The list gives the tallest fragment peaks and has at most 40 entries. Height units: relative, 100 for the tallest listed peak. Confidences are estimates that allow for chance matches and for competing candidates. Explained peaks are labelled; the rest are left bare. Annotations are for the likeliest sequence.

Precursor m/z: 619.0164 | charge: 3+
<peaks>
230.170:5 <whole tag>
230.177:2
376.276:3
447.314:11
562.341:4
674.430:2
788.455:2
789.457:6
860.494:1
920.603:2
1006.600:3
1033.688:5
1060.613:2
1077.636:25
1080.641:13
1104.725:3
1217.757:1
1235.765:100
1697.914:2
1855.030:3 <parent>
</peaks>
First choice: (tmt)-AQQVAVQEQEIARR (prob. 0.60)

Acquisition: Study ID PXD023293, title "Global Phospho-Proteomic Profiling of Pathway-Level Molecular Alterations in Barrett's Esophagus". Material from Homo sapiens was analysed. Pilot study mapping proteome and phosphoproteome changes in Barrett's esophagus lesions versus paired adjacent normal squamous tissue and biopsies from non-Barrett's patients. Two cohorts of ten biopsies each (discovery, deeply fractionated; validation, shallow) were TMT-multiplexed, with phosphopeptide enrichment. Sample conditions: material: esophageal biopsy; multiplexed: Barrett's esophagus, paired adjacent normal and non-Barrett's control biopsies. Proteins were digested with trypsin. Data were collected on Q Exactive HF-X. Fragment m/z values are singly charged equivalents where a charge could be assigned, and as recorded otherwise.